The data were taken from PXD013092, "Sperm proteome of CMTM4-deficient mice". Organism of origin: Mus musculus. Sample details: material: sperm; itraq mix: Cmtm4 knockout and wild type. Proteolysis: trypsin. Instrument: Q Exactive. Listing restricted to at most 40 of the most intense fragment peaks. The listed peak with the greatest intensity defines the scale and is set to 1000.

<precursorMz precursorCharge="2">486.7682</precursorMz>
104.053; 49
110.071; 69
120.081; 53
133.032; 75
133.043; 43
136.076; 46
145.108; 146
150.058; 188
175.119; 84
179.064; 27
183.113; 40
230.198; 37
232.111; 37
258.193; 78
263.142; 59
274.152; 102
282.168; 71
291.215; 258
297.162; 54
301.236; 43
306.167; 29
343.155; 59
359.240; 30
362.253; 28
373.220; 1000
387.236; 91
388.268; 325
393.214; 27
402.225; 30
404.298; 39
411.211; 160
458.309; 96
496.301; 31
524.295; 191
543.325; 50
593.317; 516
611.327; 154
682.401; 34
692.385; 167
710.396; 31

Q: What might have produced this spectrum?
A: (+144.10)-HELSVIM
Reliability: 0.90
Competing matches: (+144.10)-HELSVLM - 0.05

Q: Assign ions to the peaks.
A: Imm-M (104.053), Imm-H (110.071), tag ion (145.108), y1 (150.058), y2 (263.142), b1 (282.168), b4-H2O 2+ (297.162), b4 2+ (306.167), b2 (411.211), a3 (496.301), b3 (524.295), b4-H2O (593.317), b4 (611.327), a5 (682.401), b5-H2O (692.385), b5 (710.396)

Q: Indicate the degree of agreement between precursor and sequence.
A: The m/z should be 486.7689 in theory, so the error is -1.4 ppm.

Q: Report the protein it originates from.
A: Aquaporin-9 (Aqp9, Q9JJJ3), residues 289 to 295 (shared; other genes: 1).

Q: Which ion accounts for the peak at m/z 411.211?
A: The peak at m/z 411.211 comes from b2, that is, the first 2 residues (HE), charge 1+.